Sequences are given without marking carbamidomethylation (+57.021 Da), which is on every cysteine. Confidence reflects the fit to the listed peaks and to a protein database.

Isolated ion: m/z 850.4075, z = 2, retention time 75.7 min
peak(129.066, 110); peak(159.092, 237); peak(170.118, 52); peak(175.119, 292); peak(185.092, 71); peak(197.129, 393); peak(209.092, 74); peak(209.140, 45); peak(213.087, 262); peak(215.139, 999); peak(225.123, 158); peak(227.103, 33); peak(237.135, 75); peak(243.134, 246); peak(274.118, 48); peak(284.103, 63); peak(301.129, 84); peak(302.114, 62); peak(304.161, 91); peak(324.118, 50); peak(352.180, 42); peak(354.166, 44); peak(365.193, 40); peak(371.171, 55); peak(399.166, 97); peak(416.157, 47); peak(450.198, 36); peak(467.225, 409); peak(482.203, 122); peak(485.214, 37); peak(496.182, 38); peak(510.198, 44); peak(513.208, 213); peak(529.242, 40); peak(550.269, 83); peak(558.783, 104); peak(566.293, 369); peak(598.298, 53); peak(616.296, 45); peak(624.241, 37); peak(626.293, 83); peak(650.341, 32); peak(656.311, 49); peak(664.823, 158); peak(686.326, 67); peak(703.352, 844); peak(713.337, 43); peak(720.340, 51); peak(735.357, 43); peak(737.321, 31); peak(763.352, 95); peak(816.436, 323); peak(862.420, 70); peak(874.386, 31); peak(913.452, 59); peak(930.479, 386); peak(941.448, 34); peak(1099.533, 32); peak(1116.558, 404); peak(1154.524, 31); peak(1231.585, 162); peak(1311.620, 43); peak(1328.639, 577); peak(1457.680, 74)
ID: EIEPDWNIHVYER (confident)
Elemental formula: C77H110N20O24 | Cleavages seen: 11 of 12 | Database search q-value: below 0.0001 | From protein: Probable malate:quinone oxidoreductase 2 (mqo2, P65424) | Position in protein: 27-39 | Precursor neutral mass: 1698.800 Da | Residues the ladder does not order: E1-I2
Interpreted peaks:
peak(129.066, 110) unknown; peak(159.092, 237) imm W; peak(170.118, 52) unknown; peak(175.119, 292) y1; peak(185.092, 71) internal-PD-CO; peak(197.129, 393) unknown; peak(209.092, 74) internal-EP-H2O; peak(209.140, 45) internal-HV-CO; peak(213.087, 262) internal-PD; peak(215.139, 999) a2; peak(225.123, 158) b2-H2O; peak(227.103, 33) internal-EP; peak(237.135, 75) internal-HV; peak(243.134, 246) b2; peak(274.118, 48) internal-DW-CO; peak(284.103, 63) unknown; peak(301.129, 84) internal-WN; peak(302.114, 62) internal-DW; peak(304.161, 91) y2; peak(324.118, 50) unknown; peak(352.180, 42) unknown; peak(354.166, 44) b3-H2O; peak(365.193, 40) internal-NIH; peak(371.171, 55) unknown; peak(399.166, 97) internal-PDW; peak(416.157, 47) internal-DWN; peak(450.198, 36) y3-NH3; peak(467.225, 409) y3; peak(482.203, 122) unknown; peak(485.214, 37) unknown; peak(496.182, 38) unknown; peak(510.198, 44) unknown; peak(513.208, 213) internal-PDWN; peak(529.242, 40) internal-DWNI; peak(550.269, 83) y8-NH3²⁺; peak(558.783, 104) y8²⁺; peak(566.293, 369) y4; peak(598.298, 53) unknown; peak(616.296, 45) y9²⁺; peak(624.241, 37) unknown; peak(626.293, 83) internal-PDWNI; peak(650.341, 32) unknown; peak(656.311, 49) y10-NH3²⁺; peak(664.823, 158) y10²⁺; peak(686.326, 67) y5-NH3; peak(703.352, 844) y5; peak(713.337, 43) unknown; peak(720.340, 51) y11-H2O²⁺; peak(735.357, 43) unknown; peak(737.321, 31) unknown; peak(763.352, 95) b12²⁺; peak(816.436, 323) y6; peak(862.420, 70) unknown; peak(874.386, 31) unknown; peak(913.452, 59) y7-NH3; peak(930.479, 386) y7; peak(941.448, 34) unknown; peak(1099.533, 32) y8-NH3; peak(1116.558, 404) y8; peak(1154.524, 31) unknown; peak(1231.585, 162) y9; peak(1311.620, 43) y10-NH3; peak(1328.639, 577) y10; peak(1457.680, 74) y11

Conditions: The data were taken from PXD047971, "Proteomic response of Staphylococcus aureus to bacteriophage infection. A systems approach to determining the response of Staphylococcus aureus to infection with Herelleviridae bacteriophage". Material from Staphylococcus aureus was analysed. Experimental condition: strain: SA191REV (sequence type 239); material: cells; medium: LB. The protein sample was treated with trypsin for digestion. The peptides were measured on Q Exactive HF.